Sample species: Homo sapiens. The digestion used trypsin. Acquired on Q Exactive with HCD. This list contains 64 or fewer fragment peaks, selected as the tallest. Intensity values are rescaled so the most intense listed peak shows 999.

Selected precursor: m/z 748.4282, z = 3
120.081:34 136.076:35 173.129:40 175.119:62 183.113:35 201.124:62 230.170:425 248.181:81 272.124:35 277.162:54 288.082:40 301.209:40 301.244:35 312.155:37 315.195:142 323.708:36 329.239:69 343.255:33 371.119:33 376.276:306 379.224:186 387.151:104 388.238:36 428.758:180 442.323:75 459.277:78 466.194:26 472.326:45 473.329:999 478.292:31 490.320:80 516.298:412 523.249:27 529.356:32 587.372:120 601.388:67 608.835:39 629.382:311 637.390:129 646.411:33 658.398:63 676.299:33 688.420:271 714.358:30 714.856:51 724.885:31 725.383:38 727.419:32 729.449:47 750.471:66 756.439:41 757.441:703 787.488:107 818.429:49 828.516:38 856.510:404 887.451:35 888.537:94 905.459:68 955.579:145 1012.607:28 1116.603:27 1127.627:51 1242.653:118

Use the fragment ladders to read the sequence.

The neutral mass of the precursor (m/z 748.4282, 3+) is 2242.263 Da.

y ions: C-terminus first, starting mass water plus a proton (19.018):
y1 376.276: +357.258 = K(+229.16)
y2 473.329: +97.053 = P
y3 587.372: +114.043 = N
y4 688.420: +101.048 = T
y5 787.488: +99.068 = V
y6 888.537: +101.049 = T
Remaining mass between the last y ion and MH+: 1354.73 = unidentified residues

b ions: N-terminus first, starting mass one proton (1.007):
b1 301.209: +300.202 = A with the terminal +229.16
b2 388.238: +87.029 = S
b3 459.277: +71.039 = A
b4 516.298: +57.021 = G
b5 629.382: +113.084 = L/I
b6 757.441: +128.059 = Q
b7 856.510: +99.069 = V
b8 955.579: +99.069 = V
b9 1012.607: +57.028 = G
b10 1127.627: +115.020 = D
b11 1242.653: +115.026 = D

Across the two ladders, b 1242.653 to the complement of y 888.537: 113.09 = L/I

Peptide match [+229.1629]-ASAGIQVVGDDLTVTNPK[+229.1629]; calc. mass 2242.257 Da. Caveat: nothing in these steps tells L from I.

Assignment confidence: confident
Annotated peaks: 473.33 -> y2+ | 757.44 -> b6+ | 230.17 -> tag ion | 516.30 -> b4+ | 856.51 -> b7+ | 629.38 -> b5+ | 376.28 -> y1+ | 688.42 -> y4+ | 955.58 -> b8+ | 587.37 -> y3+ | 1242.65 -> b11+ | 787.49 -> y5+ | 387.15 -> internal VGDD | 888.54 -> y6+ | 459.28 -> b3+ | 601.39 -> a5+ | 201.12 -> internal TV | 1127.63 -> b10+ | 729.45 -> a6+ | 173.13 -> internal TV-CO | 301.21 -> b1+ | 288.08 -> internal GDD | 828.52 -> a7+ | 388.24 -> b2+ | 183.11 -> internal TV-H2O | 272.12 -> internal VGD | 1012.61 -> b9+